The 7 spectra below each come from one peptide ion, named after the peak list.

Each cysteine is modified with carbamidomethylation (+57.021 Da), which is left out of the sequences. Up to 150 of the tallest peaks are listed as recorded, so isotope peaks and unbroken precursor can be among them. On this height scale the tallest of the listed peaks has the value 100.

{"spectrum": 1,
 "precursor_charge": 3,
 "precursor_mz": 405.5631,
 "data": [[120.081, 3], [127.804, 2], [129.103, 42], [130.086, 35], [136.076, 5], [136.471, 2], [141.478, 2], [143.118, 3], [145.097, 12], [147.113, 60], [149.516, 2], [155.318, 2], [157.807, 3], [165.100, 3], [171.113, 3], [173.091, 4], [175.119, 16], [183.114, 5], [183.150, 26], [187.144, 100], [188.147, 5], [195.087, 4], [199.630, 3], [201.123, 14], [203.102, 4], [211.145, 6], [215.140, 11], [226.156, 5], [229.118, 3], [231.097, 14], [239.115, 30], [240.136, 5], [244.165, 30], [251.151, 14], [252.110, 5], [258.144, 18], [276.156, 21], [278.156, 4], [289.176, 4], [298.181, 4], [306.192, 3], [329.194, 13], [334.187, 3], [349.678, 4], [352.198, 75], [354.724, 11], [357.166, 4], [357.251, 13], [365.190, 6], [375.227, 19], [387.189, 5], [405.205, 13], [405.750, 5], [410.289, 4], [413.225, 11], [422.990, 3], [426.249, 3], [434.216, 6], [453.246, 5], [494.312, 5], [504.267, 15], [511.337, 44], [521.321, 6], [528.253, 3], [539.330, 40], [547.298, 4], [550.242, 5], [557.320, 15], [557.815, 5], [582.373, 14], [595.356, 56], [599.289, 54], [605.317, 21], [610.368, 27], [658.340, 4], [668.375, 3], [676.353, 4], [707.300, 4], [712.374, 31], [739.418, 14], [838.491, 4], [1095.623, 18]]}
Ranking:
1. TARPLATEVEK	99%
Matched peaks: 147.113: y1, 511.337: a5, 129.103: y1-H2O, 539.330: b5, 130.086: y1-NH3, 610.368: b6, 605.317: y5, 276.156: y2, 375.227: y3, 1095.623: y10-H2O, 258.144: y2-H2O, 504.267: y4, 557.320: y10^2, 582.373: a6, 329.194: b3, 145.097: a2, 521.321: b5-H2O, 658.340: y6-H2O, 676.353: y6, 173.091: b2, 426.249: b4, 165.100: b3^2

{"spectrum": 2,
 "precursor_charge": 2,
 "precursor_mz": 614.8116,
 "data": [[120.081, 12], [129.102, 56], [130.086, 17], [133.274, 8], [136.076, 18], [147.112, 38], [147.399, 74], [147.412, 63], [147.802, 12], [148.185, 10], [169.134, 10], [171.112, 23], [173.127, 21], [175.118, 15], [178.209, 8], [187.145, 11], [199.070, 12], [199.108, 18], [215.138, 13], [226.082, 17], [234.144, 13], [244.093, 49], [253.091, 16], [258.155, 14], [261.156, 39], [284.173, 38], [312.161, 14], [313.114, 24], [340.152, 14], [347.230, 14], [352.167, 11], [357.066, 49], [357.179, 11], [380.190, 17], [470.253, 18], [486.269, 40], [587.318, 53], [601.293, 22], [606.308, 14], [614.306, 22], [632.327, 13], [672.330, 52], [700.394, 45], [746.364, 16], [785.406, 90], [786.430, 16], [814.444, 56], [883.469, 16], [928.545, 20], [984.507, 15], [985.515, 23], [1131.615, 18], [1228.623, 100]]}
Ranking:
1. ENSILAMWHK	99%
Matched peaks: 1228.623: parent, 785.406: y6, 129.102: y1-H2O, 672.330: y5, 244.093: b2, 284.173: y2, 147.112: y1, 313.114: b3-H2O, 985.515: y8, 601.293: y4, 470.253: y3, 130.086: y1-NH3, 226.082: b2-H2O, 606.308: parent-NH3^2

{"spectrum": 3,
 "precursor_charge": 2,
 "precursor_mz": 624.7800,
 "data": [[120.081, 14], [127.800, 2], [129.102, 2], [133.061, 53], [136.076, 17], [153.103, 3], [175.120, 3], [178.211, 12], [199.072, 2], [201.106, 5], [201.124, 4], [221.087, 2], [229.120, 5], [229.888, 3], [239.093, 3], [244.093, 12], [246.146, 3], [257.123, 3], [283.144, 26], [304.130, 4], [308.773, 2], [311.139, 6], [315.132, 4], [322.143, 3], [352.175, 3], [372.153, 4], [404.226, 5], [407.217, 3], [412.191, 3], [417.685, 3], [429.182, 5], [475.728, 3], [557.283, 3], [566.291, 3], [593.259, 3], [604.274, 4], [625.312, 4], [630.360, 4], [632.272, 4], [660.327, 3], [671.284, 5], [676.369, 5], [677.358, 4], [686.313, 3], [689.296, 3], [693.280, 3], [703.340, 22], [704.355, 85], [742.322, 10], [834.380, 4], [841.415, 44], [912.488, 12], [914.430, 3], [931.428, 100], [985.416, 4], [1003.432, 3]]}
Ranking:
1. FYTGYGAQDLN	99%
Matched peaks: 133.061: y1, 283.144: a2, 136.076: Y immonium, 120.081: F immonium, 742.322: b7-H2O, 311.139: b2, 671.284: b6-H2O, 229.120: y2-NH3, 304.130: internal YTG-H2O, 372.153: internal GAQD, 985.416: b9-H2O, 632.272: b5, 315.132: internal AQD, 689.296: b6, 1003.432: b9, 257.123: internal GAQ, 322.143: internal YTG, 412.191: b3, 246.146: y2

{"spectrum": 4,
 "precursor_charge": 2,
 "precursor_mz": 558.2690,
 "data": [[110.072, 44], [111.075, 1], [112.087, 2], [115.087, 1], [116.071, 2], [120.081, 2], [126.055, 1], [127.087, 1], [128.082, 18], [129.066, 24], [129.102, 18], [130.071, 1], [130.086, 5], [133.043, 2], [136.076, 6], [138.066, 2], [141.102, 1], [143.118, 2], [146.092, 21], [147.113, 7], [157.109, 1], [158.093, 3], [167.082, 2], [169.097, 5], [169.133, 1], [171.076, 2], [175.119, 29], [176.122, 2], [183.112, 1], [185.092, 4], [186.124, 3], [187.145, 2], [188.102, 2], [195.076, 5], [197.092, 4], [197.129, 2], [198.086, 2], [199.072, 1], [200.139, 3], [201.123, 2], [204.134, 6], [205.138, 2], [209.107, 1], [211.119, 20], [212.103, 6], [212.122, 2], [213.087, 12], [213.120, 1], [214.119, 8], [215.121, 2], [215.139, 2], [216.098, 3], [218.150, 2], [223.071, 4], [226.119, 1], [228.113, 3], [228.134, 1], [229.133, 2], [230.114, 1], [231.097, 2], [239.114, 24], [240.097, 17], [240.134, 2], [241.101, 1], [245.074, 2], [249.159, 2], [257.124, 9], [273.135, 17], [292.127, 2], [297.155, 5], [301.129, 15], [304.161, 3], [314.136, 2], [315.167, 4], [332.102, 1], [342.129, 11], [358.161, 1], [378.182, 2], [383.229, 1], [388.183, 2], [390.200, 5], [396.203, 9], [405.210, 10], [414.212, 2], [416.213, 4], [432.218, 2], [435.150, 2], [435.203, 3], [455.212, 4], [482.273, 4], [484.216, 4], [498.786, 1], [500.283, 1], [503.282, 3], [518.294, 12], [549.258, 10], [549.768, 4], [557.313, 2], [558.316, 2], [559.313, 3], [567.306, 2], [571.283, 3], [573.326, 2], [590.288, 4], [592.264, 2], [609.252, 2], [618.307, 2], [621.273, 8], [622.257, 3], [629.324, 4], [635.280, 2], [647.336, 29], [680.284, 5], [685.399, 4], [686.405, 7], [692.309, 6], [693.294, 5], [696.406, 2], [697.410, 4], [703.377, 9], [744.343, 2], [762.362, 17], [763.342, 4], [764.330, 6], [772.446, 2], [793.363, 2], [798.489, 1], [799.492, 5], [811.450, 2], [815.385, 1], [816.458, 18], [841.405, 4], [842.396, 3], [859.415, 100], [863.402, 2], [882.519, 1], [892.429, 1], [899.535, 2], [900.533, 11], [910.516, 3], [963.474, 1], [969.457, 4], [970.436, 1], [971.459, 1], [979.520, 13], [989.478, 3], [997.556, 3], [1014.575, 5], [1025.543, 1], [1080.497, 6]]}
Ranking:
1. QQPDELTER	99%
Matched peaks: 859.415: y7, 175.119: y1, 647.336: y5, 239.114: b2-H2O, 762.362: y6, 240.097: b2-NH3, 518.294: y4, 342.129: internal PDE, 405.210: y3, 257.124: b2, 629.324: y5-H2O, 315.167: y5-H2O^2, 455.212: internal PDEL, 969.457: y8-H2O, 841.405: y7-H2O, 304.161: y2, 842.396: y7-NH3, 158.093: y1-NH3, 112.087: R-NH3 immonium, 388.183: y3-NH3, 176.122: y1 iso1, 241.101: b2-NH3 iso1, 157.109: y1-H2O, 358.161: internal DEL, 500.283: y4-H2O

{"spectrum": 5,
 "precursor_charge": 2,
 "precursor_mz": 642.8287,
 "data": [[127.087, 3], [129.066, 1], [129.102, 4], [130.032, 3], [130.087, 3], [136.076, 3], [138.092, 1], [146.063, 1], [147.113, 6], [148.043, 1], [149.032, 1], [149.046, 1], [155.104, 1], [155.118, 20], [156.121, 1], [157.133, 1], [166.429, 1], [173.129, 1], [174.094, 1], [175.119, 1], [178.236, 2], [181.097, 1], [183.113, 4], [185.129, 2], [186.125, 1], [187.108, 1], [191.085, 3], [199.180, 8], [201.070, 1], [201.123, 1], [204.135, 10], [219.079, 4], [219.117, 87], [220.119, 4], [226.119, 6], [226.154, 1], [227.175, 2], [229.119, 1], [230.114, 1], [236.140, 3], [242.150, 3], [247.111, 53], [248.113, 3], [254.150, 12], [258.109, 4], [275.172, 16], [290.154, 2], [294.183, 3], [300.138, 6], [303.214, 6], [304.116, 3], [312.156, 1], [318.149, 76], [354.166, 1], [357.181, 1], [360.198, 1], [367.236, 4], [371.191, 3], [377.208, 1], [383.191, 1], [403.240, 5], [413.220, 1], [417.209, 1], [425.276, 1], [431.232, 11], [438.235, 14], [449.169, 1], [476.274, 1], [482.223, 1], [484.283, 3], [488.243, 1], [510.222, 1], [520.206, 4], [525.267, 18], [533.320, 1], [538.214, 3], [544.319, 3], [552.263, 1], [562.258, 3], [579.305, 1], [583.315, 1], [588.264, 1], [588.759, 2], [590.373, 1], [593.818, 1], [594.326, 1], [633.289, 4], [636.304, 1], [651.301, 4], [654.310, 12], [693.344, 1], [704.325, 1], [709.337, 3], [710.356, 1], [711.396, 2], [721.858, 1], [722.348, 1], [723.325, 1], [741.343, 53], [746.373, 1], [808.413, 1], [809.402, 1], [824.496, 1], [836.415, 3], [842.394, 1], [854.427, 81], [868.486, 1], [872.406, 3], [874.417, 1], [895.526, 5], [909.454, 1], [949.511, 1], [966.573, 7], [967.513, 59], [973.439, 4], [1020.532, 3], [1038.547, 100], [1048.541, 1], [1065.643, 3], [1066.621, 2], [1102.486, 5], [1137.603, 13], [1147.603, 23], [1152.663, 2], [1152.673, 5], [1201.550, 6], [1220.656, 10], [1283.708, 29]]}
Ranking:
1. M(+15.99)VAILSESYAGK	99%
Matched peaks: 1038.547: y10, 219.117: a2, 854.427: y8, 318.149: b3, 967.513: y9, 247.111: b2, 741.343: y7, 525.267: y5, 275.172: y3, 438.235: y4, 654.310: y6, 254.150: b3-CH4SO, 431.232: b4, 204.135: y2, 199.180: internal IL-CO, 300.138: b3-H2O, 147.113: y1, 403.240: a4, 367.236: b4-CH4SO, 129.102: y1-H2O, 183.113: b2-CH4SO, 220.119: a2 iso1, 304.116: internal SES, 836.415: y8-H2O, 248.113: b2 iso1, 136.076: Y immonium, 544.319: b5, 1020.532: y10-H2O, 130.087: y1-NH3, 290.154: a3, 185.129: internal AI, 227.175: internal IL, 723.325: y7-H2O, 636.304: y6-H2O, 157.133: internal AI-CO, 413.220: b4-H2O, 186.125: y2-H2O, 201.123: internal LS, 173.129: internal LS-CO, 187.108: y2-NH3, 129.066: internal AG

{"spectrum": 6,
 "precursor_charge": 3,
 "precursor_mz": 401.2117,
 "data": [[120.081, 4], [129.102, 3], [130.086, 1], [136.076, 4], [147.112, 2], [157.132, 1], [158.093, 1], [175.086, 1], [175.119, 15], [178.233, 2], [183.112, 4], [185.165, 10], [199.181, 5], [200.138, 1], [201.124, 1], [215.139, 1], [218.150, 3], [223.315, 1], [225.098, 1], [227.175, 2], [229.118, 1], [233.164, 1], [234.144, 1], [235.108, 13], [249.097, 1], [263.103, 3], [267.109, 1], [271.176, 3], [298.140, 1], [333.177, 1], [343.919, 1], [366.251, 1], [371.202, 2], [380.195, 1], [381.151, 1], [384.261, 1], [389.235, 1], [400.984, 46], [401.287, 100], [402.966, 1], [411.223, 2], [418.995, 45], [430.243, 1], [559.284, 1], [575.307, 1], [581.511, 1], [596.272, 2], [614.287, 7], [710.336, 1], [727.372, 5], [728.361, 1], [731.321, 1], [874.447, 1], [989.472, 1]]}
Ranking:
1. VIDFINEHSK	99%
Matched peaks: 185.165: a2, 614.287: y5, 727.372: y6, 120.081: F immonium, 129.102: y1-H2O, 147.112: y1, 371.202: y3, 596.272: y5-H2O, 130.086: y1-NH3, 989.472: y8, 381.151: internal NEH, 234.144: y2, 874.447: y7

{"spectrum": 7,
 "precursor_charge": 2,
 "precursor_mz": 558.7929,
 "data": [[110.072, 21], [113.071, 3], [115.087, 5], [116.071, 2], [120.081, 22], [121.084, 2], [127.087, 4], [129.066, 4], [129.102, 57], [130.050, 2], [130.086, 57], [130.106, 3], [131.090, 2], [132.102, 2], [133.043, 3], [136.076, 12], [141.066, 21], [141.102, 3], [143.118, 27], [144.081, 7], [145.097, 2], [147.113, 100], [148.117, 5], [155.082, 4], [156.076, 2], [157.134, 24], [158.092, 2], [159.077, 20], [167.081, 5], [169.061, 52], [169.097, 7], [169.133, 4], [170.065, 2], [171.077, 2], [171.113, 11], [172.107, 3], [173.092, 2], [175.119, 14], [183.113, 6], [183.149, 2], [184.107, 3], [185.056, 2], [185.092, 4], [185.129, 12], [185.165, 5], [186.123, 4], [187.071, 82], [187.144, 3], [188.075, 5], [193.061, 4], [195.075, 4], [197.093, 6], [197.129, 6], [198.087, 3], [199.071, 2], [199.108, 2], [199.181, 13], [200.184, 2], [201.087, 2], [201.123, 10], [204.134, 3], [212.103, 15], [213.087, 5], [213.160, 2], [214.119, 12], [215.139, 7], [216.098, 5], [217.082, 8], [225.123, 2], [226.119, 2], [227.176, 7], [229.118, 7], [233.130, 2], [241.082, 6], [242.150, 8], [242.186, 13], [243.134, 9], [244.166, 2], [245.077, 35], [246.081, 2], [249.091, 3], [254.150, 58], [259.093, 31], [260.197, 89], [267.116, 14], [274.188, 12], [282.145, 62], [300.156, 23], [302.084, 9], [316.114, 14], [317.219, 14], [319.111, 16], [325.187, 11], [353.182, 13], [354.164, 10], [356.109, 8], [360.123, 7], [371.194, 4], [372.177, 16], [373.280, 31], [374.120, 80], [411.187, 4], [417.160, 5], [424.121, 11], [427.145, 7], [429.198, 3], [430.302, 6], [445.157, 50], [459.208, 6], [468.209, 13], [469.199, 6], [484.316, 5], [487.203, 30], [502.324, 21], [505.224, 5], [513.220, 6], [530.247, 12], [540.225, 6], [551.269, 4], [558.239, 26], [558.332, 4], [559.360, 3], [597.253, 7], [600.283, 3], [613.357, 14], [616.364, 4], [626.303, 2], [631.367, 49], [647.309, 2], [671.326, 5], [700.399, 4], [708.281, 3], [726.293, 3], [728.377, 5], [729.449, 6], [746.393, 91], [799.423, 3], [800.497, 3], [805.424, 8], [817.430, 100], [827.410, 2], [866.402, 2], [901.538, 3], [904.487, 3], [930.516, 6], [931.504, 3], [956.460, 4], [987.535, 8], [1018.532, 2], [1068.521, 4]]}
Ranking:
1. EGLADEEILK	99%
Matched peaks: 817.430: y7, 147.113: y1, 746.393: y6, 260.197: y2, 187.071: b2, 374.120: internal DEE, 282.145: b3-H2O, 130.086: y1-NH3, 129.102: y1-H2O, 169.061: b2-H2O, 445.157: internal ADEE, 631.367: y5, 245.077: internal DE, 373.280: y3, 259.093: internal EE, 487.203: internal DEEI, 143.118: internal GL-CO, 157.134: internal LA-CO, 300.156: b3, 502.324: y4, 159.077: a2, 372.177: internal EEI, 613.357: y5-H2O, 316.114: internal ADE, 199.181: internal IL-CO, 353.182: b4-H2O, 468.209: b5-H2O, 242.186: y2-H2O, 185.129: internal LA, 171.113: internal GL, 354.164: internal EEI-H2O, 243.134: internal EI, 217.082: internal DE-CO, 356.109: internal DEE-H2O, 987.535: y9, 242.150: internal GLA, 215.139: internal EI-CO, 597.253: b6-H2O, 227.176: internal IL, 241.082: internal EE-H2O, 930.516: y8, 728.377: y6-H2O, 484.316: y4-H2O, 188.075: b2 iso1, 148.117: y1 iso1, 371.194: b4, 429.198: internal LADE, 799.423: y7-H2O, 130.106: y1-H2O iso1, 726.293: b7-H2O, 225.123: internal EI-H2O, 131.090: y1-NH3 iso1, 170.065: b2-H2O iso1, 246.081: internal DE iso1, 200.184: internal IL-CO iso1

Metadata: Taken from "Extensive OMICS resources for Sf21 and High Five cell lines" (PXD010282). Species listed for the study: Spodoptera frugiperda and Trichoplusia ni. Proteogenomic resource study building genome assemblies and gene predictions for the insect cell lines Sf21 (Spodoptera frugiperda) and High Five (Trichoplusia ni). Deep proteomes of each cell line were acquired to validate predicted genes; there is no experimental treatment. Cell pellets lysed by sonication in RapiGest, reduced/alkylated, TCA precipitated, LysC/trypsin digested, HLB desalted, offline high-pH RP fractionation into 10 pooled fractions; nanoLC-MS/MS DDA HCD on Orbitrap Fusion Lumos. Digestion of the proteins employed trypsin. Peaks come from MaxQuant's processed lists, in which most multiply charged fragments are given as 1+.